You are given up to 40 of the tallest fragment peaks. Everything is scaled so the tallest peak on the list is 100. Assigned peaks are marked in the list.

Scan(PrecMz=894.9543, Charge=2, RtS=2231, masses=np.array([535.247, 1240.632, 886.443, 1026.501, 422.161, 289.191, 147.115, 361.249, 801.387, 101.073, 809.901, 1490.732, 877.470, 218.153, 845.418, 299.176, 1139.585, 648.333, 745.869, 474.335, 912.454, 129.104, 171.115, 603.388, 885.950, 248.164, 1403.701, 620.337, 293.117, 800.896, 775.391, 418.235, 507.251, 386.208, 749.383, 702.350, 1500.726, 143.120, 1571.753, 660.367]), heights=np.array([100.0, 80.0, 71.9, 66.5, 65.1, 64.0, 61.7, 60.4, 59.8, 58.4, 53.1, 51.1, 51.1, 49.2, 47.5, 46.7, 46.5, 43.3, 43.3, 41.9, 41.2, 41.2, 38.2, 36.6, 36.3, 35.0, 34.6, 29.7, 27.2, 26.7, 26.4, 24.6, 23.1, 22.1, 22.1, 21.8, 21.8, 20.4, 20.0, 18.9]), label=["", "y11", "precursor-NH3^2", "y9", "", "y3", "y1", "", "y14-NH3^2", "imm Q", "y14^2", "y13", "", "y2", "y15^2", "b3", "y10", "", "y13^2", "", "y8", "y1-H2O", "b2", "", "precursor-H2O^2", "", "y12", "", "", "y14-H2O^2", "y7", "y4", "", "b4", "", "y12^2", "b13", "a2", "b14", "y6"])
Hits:
1. VAQSYTLNHDELEAAK (confidence 99%)
Formula: C77H121N21O28
Monoisotopic mass: 1787.8690 Da
Precursor mass error: +14.0 ppm
Cleavages seen: 14 of 15
Protein match: Septation ring formation regulator EzrA (ezrA, A0AAW9JUH8)
Species: Carnobacterium maltaromaticum
Precursor neutral mass: 1787.894 Da

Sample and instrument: Experimental condition: material: bacterial cells; medium: meat simulation medium; time: exponential growth phase. Cleavage enzyme: trypsin. The spectra come from Q Exactive HF-X, and fragmentation was by HCD.